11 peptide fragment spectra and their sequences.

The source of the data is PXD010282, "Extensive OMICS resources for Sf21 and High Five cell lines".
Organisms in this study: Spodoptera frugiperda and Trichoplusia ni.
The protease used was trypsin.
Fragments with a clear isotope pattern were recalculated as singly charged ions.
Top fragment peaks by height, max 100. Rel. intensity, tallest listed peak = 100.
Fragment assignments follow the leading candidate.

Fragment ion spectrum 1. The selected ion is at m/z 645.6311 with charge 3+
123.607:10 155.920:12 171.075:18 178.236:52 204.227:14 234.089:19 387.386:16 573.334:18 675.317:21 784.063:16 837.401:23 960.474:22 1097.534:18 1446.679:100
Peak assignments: 573.334 [y5]; 960.474 [y10]; 1097.534 [y11 +H]; 675.317 [y13²⁺ +HD]; 1446.679 [y14 +P]; 837.401 [y16²⁺ +LN]; 234.089 [a2]
Best hit: C[+57.0215]TLNPHDHSGAGDTPISR
Confidence in the match: good, 90%
Share of listed intensity explained: 61%
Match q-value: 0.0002

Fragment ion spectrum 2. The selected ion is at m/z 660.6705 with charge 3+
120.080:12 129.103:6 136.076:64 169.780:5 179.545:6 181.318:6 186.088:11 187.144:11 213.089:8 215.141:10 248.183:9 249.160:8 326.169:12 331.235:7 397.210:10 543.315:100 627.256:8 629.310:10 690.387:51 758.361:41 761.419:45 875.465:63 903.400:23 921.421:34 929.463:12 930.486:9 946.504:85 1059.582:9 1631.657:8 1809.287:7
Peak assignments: 331.235 [y3 +LAK]; 543.315 [y5 +PD]; 690.387 [y6 +F]; 761.419 [y7 +A]; 875.465 [y8 +N]; 946.504 [y9 +A]; 1059.582 [y10 +I]; 215.141 [b2 +LT]; 629.310 [b6]; 758.361 [b7 +E]; 921.421 [b8 +Y]; 129.103 [y1-H2O]; 929.463 [y9-NH3]; 326.169 [b3-H2O]; 397.210 [b4-H2O]; 903.400 [b8-H2O]; 187.144 [a2]; 186.088 [int(AN)]; 213.089 [int(PD)]; 120.080 [F immonium]; 136.076 [Y immonium]
Best hit: LTEADVEYIANAFPDLAK
Confidence in the match: firm, 99%
Share of listed intensity explained: 90%
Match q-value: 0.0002

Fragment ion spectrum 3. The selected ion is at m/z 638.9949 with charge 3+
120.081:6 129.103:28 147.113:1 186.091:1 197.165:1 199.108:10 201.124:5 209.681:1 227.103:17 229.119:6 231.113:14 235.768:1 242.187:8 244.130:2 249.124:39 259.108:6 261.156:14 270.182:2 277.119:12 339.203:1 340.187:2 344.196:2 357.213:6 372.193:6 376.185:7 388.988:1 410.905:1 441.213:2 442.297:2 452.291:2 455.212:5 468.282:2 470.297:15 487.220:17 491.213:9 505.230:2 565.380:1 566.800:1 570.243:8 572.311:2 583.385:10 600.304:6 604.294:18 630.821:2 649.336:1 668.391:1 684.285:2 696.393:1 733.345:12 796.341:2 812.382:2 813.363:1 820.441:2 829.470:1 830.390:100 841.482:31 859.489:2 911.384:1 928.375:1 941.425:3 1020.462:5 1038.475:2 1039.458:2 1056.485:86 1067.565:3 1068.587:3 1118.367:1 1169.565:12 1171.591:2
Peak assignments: 147.113 [y1 +K]; 261.156 [y2 +N]; 376.185 [y3 +D]; 491.213 [y4 +D]; 604.294 [y5 +I]; 830.390 [y7 +PE]; 1056.485 [y9 +PE]; 1169.565 [y10 +I]; 649.336 [y11²⁺ +K]; 277.119 [b2 +EF]; 505.230 [b4 +ID]; 859.489 [b7 +IKI]; 129.103 [y1-H2O]; 244.130 [y2-NH3]; 812.382 [y7-H2O]; 813.363 [y7-NH3]; 941.425 [y8-H2O]; 1038.475 [y9-H2O]; 1039.458 [y9-NH3]; 259.108 [b2-H2O]; 372.193 [b3-H2O]; 487.220 [b4-H2O]; 600.304 [b5-H2O]; 841.482 [b7-H2O]; 249.124 [a2]; 199.108 [int(PE-CO)]; 201.124 [int(ID-CO)]; 227.103 [int(PE)]; 229.119 [int(ID)]; 242.187 [int(IK)]; 340.187 [int(IPE)]; 357.213 [int(DIK)]; 455.212 [int(PEID)]; 468.282 [int(KIPE)]; 470.297 [int(IDIK)]; 570.243 [int(PEIDD)]; 684.285 [int(PEIDDN)]; 120.081 [F immonium]
Best hit: EFIDIKIPEPEIDDNK
Confidence in the match: firm, 99%
Share of listed intensity explained: 85%
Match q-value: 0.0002

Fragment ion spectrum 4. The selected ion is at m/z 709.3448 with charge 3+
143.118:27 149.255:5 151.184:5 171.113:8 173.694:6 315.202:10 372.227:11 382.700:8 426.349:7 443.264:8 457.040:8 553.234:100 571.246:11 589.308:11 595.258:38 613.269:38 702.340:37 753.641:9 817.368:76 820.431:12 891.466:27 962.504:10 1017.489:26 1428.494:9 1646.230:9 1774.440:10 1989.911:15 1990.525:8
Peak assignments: 315.202 [y3 +PAK]; 372.227 [y4 +G]; 443.264 [y5 +A]; 702.340 [y8 +SGD]; 817.368 [y9 +D]; 1017.489 [y11 +SL]; 171.113 [b2 +AV]; 820.431 [b8]; 891.466 [b9 +A]; 962.504 [b10 +A]; 143.118 [a2]
Best hit: AVEVQHGVAAM[+15.9949]SLDSGDAGPAK
Confidence in the match: good, 90%
Share of listed intensity explained: 46%
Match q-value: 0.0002

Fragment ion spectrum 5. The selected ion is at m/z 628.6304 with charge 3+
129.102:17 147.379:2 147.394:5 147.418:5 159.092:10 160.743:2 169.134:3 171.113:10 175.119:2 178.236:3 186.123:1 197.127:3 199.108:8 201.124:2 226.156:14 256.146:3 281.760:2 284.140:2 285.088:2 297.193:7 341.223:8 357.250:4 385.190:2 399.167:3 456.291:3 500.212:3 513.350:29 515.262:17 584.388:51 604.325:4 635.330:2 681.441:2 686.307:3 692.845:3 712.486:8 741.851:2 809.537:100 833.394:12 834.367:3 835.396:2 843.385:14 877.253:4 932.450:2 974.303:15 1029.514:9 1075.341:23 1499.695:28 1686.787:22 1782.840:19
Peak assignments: 513.350 [y4]; 584.388 [y5 +A]; 712.486 [y6 +K]; 809.537 [y7 +P]; 635.330 [y11²⁺]; 692.845 [y12²⁺ +D]; 1499.695 [y13 +D]; 843.385 [y14²⁺ +W]; 1782.840 [y15 +P]; 199.108 [b2 +TP]; 385.190 [b3 +W]; 500.212 [b4 +D]; 1075.341 [b9]; 129.102 [y1-H2O]; 741.851 [y13-NH3²⁺]; 171.113 [a2]; 226.156 [int(PK)]; 256.146 [int(PW-CO)]; 284.140 [int(PW)]; 297.193 [int(PKA)]; 399.167 [int(PWD)]; 159.092 [W immonium]
Best hit: TPWDDDDDDPKAPLRK
Confidence in the match: firm, 99%
Share of listed intensity explained: 72%
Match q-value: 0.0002

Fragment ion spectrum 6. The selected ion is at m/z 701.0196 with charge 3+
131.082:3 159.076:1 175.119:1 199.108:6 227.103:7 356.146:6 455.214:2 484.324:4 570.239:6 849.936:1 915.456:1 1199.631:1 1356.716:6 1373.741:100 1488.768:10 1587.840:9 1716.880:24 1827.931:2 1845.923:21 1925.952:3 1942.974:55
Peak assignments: 175.119 [y1 +R]; 484.324 [y4 +PVI]; 1373.741 [y12]; 1488.768 [y13 +D]; 1587.840 [y14 +V]; 1716.880 [y15 +E]; 1845.923 [y16 +E]; 1942.974 [y17 +P]; 159.076 [b2 +SA]; 1356.716 [y12-NH3]; 849.936 [y15-H2O²⁺]; 1925.952 [y17-NH3]; 131.082 [a2]; 199.108 [int(PE-CO)]; 227.103 [int(PE)]; 356.146 [int(PEE)]; 455.214 [int(PEEV)]; 570.239 [int(PEEVD)]
Best hit: SAPEEVDPGREQQGHPVIR
Confidence in the match: good, 90%
Share of listed intensity explained: 99%
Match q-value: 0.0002

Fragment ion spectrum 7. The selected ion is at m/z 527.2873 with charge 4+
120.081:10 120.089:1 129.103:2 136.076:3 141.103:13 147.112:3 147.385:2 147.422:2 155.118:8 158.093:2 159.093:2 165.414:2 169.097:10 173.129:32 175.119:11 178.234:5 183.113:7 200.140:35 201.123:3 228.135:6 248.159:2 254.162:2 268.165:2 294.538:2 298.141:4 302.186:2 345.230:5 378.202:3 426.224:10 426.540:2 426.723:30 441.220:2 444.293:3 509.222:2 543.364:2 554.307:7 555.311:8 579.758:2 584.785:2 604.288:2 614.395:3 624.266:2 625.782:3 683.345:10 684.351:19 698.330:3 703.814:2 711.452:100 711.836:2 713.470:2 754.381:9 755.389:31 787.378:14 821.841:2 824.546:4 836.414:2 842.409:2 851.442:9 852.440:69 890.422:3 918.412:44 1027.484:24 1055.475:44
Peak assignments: 175.119 [y1 +R]; 345.230 [y3 +LG]; 444.293 [y4 +V]; 543.364 [y5 +V]; 614.395 [y6 +A]; 711.452 [y7 +P]; 824.546 [y8 +I]; 228.135 [b2 +NI]; 158.093 [y1-NH3]; 200.140 [a2]; 268.165 [int(PAV)]; 136.076 [Y immonium]
Best hit: NIPRPSYGEMHIPAVVLGR
Confidence in the match: good, 90%
Share of listed intensity explained: 27%
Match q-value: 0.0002

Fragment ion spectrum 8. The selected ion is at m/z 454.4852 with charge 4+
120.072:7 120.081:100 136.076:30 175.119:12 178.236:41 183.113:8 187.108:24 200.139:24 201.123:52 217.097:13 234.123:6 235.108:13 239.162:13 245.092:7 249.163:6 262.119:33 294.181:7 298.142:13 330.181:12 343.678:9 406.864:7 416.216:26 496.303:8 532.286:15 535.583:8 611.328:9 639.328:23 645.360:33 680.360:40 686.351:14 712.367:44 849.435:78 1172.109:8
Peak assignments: 175.119 [y1 +R]; 496.303 [y4 +AIH]; 611.328 [y5 +D]; 712.367 [y6 +T]; 849.435 [y7 +H]; 532.286 [y9²⁺ +TL]; 639.328 [y11²⁺ +DV]; 262.119 [b2 +FN]; 416.216 [y7-H2O²⁺]; 245.092 [b2-NH3]; 234.123 [a2]; 183.113 [int(VT-H2O)]; 201.123 [int(VT)]; 120.081 [F immonium]; 136.076 [Y immonium]
Best hit: FNIYDVTLHTDAIHR
Confidence in the match: firm, 99%
Share of listed intensity explained: 61%
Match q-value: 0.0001

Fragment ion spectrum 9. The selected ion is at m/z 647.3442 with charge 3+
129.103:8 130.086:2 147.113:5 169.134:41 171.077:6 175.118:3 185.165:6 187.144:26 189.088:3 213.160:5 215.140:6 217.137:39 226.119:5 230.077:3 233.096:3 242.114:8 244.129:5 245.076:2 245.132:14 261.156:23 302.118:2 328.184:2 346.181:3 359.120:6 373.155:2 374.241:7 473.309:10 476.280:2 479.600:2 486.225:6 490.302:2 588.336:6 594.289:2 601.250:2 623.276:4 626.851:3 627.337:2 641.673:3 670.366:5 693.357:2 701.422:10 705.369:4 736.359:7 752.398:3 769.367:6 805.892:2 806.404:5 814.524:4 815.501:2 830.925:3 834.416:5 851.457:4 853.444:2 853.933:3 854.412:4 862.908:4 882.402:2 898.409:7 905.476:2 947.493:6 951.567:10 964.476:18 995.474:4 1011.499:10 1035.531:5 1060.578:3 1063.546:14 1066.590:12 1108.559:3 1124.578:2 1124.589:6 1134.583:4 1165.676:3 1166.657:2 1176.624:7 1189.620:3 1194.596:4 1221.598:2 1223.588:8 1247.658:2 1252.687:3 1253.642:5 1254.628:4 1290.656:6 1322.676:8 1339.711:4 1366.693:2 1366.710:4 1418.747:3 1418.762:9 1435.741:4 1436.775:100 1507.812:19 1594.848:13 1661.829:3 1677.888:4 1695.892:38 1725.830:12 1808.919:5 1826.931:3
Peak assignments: 147.113 [y1 +K]; 261.156 [y2 +N]; 374.241 [y3 +I]; 473.309 [y4 +V]; 588.336 [y5 +D]; 701.422 [y6 +I]; 951.567 [y8 +HI]; 1066.590 [y9 +D]; 1252.687 [y11 +SV]; 626.851 [y11²⁺]; 670.366 [y12²⁺ +S]; 1436.775 [y13 +P]; 1507.812 [y14 +A]; 1594.848 [y15 +S]; 1695.892 [y16 +T]; 1826.931 [y17 +M]; 245.132 [b2 +LM]; 346.181 [b3 +T]; 129.103 [y1-H2O]; 130.086 [y1-NH3]; 244.129 [y2-NH3]; 1418.762 [y13-H2O]; 1677.888 [y16-H2O]; 1808.919 [y17-H2O]; 1221.598 [b12-H2O]; 217.137 [a2]; 641.673 [precursor-NH3³⁺]; 171.077 [int(TS-H2O)]; 185.165 [int(VI-CO)]; 189.088 [int(TS)]; 213.160 [int(VI)]; 233.096 [int(MT)]; 623.276 [int(PSSVDH)]
Best hit: LMTSAPSSVDHIIDVINK
Confidence in the match: firm, 99%
Share of listed intensity explained: 52%
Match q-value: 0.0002

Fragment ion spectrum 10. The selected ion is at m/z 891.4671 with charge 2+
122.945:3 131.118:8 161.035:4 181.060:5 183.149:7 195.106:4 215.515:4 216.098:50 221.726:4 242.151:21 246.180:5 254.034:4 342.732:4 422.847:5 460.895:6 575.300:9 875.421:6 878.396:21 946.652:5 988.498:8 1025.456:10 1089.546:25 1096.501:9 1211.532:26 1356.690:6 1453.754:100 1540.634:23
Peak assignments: 875.421 [y7]; 988.498 [y8 +L]; 1089.546 [y9 +T]; 1356.690 [y12 +GPI]; 1453.754 [y13 +P]; 216.098 [b2 +SQ]; 242.151 [int(QI)]
Best hit: SQIPGPITLEQVEQDK
Confidence in the match: good, 90%
Share of listed intensity explained: 57%
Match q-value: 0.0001

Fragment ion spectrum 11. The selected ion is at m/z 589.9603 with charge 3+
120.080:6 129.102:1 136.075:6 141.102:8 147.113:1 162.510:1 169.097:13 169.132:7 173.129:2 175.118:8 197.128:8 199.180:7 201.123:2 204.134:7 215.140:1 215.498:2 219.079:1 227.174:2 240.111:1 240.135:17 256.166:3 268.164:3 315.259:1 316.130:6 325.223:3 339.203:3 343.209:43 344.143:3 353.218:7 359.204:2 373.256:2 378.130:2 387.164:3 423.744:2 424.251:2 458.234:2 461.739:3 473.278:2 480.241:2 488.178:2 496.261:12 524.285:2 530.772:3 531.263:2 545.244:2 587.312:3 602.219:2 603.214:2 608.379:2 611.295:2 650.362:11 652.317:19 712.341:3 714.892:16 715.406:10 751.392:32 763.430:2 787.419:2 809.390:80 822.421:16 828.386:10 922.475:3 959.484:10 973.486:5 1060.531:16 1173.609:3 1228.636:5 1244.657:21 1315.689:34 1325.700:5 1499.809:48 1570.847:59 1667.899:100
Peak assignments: 175.118 [y1 +R]; 359.204 [y3 +PS]; 496.261 [y4 +H]; 611.295 [y5 +D]; 712.341 [y6 +T]; 809.390 [y7 +P]; 922.475 [y8 +I]; 461.739 [y8²⁺]; 959.484 [b8]; 488.178 [b4-NH3]; 602.219 [b5-H2O]; 603.214 [b5-NH3]; 828.386 [b7-H2O]; 120.080 [F immonium]
Best hit: QNFDDLLIPTDHPSR
Confidence in the match: firm, 99%
Share of listed intensity explained: 20%
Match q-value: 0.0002